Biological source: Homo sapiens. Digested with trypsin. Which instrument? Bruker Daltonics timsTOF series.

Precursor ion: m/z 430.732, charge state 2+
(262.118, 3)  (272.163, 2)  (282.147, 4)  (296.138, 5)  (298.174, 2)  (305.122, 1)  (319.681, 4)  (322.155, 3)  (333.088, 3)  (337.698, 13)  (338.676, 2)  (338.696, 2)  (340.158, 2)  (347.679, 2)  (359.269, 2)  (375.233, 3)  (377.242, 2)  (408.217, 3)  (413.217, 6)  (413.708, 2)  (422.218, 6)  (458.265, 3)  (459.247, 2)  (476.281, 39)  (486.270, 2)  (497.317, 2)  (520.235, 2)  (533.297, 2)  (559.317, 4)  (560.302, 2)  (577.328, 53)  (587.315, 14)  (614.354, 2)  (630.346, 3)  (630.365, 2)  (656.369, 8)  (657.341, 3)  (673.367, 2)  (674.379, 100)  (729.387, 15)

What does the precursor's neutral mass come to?
The neutral mass is 859.449 Da, from (m/z − 1.00728) × 2.

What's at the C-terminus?
Arginine (R).

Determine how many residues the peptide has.
It has 7 residues.

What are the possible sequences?
WPTTLSR
Chance of being right: 0.99

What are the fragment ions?
375.233 y_3; 422.218 parent-17^2; 458.265 y_4-18; 476.281 y_4; 559.317 y_5-18; 560.302 y_5-17; 577.328 y_5; 656.369 y_6-18; 674.379 y_6

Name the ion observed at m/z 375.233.
Assignment for m/z 375.233: y_3, i.e. the last 3 residues (LSR), charge 1+.

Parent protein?
Progranulin (GRN, P28799), residues 49 to 55.